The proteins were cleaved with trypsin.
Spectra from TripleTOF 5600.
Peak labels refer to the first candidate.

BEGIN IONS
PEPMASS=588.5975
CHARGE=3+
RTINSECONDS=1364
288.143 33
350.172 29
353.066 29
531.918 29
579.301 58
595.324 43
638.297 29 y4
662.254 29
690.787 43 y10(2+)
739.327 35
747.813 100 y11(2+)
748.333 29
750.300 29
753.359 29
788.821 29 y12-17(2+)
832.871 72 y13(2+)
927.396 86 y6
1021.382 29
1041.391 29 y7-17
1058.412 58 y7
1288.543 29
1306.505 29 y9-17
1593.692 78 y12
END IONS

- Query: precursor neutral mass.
  The calculation (m/z − 1.00728) × 3 returns 1762.771 Da.

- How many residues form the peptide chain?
  Length: 14 residues.

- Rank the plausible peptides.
  VAVNGQHMC[+57.0215]EYYHR [99%]

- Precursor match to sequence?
  Calculation gives m/z 588.5962, hence an error of +2.2 ppm.

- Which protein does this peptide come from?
  Galectin-9 (Lgals9, O08573), residues 317 to 330.

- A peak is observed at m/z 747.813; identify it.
  The peak at m/z 747.813 is assigned to y11(2+), which represents the last 11 residues (NGQHMCEYYHR), charge 2+.

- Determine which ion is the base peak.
  The identity of the m/z 747.813 peak is y11(2+): the last 11 residues (NGQHMCEYYHR), charge 2+.